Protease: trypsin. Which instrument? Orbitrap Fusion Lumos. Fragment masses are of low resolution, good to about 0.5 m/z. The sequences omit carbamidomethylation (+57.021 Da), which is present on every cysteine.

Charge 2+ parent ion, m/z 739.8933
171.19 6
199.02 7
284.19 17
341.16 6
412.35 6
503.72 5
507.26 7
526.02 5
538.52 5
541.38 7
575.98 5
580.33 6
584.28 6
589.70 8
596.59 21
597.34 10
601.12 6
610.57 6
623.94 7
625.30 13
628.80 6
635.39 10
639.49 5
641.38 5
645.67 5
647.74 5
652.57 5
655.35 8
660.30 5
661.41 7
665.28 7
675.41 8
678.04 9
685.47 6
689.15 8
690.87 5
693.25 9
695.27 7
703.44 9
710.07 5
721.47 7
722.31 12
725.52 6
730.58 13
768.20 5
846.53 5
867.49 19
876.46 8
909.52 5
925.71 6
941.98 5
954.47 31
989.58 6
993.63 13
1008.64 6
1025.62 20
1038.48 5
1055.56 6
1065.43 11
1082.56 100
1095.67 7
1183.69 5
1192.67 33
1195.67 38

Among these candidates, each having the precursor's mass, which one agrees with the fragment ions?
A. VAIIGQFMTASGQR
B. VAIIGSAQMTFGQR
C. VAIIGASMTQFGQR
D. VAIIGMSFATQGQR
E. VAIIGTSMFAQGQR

The answer is C.

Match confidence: 0.99
Peaks accounted for: 1082.56: y10; 1195.67: y11; 954.47: y8; 1025.62: y9; 867.49: y7; 284.19: b3; 635.39: y5; 171.19: b2; 725.52: b8-H2O